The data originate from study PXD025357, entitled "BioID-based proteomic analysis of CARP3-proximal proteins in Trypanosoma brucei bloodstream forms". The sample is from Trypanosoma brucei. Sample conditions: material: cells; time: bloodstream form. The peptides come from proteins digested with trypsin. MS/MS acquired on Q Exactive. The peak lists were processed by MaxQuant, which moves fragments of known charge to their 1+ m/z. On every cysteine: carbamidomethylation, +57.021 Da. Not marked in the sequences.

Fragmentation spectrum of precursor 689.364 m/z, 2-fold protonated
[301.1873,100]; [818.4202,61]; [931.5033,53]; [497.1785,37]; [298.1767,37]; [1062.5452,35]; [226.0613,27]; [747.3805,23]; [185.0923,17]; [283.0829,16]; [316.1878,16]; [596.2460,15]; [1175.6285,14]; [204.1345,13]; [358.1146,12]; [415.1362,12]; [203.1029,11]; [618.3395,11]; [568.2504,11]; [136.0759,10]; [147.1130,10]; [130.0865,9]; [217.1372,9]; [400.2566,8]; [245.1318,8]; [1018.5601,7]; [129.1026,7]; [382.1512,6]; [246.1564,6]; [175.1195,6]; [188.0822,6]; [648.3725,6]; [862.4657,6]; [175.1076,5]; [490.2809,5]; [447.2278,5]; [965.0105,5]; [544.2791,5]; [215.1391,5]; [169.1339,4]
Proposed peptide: TTLMLAEQMIAR [99%]
Mods: none
Intensity explained: 50%
Precursor neutral mass: 1376.713 Da
Order taken from the database: M9-I10
Marked peaks: 818.4202 is y7; 931.5033 is y8; 298.1767 is b3-H2O; 1062.5452 is y9; 747.3805 is y6; 185.0923 is b2-H2O; 316.1878 is b3; 1175.6285 is y10; 203.1029 is b2; 618.3395 is y5; 217.1372 is int(LM-CO); 245.1318 is int(LM); 246.1564 is y2; 175.1195 is y1; 175.1076 is a2; 490.2809 is y4; 447.2278 is b4; 215.1391 is int(TL)